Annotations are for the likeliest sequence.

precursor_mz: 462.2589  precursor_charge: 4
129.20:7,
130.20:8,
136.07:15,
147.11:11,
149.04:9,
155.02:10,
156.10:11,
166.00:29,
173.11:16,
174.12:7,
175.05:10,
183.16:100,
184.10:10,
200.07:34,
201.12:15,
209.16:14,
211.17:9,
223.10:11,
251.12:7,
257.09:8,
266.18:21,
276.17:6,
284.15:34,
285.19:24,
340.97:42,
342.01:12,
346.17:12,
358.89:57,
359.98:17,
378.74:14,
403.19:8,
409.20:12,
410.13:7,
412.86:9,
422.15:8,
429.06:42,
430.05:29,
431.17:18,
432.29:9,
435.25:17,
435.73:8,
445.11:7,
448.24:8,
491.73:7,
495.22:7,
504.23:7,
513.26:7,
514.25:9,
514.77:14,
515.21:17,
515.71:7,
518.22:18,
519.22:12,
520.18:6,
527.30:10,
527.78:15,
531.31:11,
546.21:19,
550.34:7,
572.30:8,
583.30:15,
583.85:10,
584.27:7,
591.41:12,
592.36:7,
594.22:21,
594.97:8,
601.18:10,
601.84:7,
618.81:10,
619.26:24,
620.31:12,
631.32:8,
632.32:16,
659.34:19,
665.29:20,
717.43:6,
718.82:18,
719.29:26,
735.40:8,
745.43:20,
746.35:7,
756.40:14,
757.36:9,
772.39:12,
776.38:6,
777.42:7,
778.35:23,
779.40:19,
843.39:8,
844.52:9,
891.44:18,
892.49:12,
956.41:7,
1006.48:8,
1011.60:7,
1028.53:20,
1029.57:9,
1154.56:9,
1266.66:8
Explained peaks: b2 (200.07), y2 (284.15), y12++ (719.29), y10++ (619.26), y6 (778.35), y4 (594.22), y5 (665.29), y8 (1028.53), y3 (431.17), y7 (891.44), y8++ (515.21), immonium Y (136.07), y9++ (583.30), y7 isotope (892.49), b11++ (591.41), y1 (147.11), y8 isotope (1029.57)
Likeliest peptide: AQPLSLAHHLLAYFHK
Assignment confidence: high, 99%
Mods: none
Molecular formula: C88H132N24O20
Calculated monoisotopic mass: 1845.0050 Da
Precursor mass error: +0.8 ppm
From protein: Argininosuccinate lyase (argH, Q118A3)
Position in protein: 163-178
Organism: Trichodesmium erythraeum
Observed mass: 1845.006 Da

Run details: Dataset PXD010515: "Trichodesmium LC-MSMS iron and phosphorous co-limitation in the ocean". The sample analysed here came from Trichodesmium erythraeum IMS101. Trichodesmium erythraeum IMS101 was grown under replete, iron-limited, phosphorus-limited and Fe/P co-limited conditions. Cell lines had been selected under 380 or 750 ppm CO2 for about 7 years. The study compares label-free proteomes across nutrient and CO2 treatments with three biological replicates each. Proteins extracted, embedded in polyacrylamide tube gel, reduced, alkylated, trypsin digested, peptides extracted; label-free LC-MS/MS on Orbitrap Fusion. Experimental condition: strain: IMS101. Peptides were produced with trypsin as the protease. The measurements were made on Orbitrap Fusion. Low-resolution MS/MS; allow 0.5 m/z on fragment masses.